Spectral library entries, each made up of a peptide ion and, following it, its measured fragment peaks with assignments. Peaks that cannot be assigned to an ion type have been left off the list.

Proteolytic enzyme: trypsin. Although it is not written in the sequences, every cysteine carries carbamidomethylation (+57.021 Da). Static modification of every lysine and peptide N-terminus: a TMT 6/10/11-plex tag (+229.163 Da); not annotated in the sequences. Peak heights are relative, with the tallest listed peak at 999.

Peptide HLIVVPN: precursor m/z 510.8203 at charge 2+
133.063: 148 [y1]
213.087: 312 [y2-NH3]
230.113: 962 [y2]
230.168: 266 [tag ion]
367.227: 412 [b1]
452.314: 186 [a2]
480.311: 762 [b2]
565.397: 72 [a3]
593.395: 999 [b3]
692.461: 678 [b4]
791.534: 311 [b5]
Probability correct: 99%

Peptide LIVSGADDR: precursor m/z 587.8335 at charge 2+
158.092: 394 [y1-NH3]
175.118: 999 [y1]
216.096: 96 [int(SGA)]
230.170: 598 [tag ion]
290.149: 260 [y2]
315.260: 260 [a1]
343.254: 247 [b1]
388.143: 144 [y3-NH3]
456.338: 140 [b2]
555.402: 274 [b3]
620.260: 180 [y6]
702.297: 94 [y7-NH3]
832.414: 273 [y8]
885.529: 398 [b7]
1000.543: 234 [b8]
Probability correct: 98%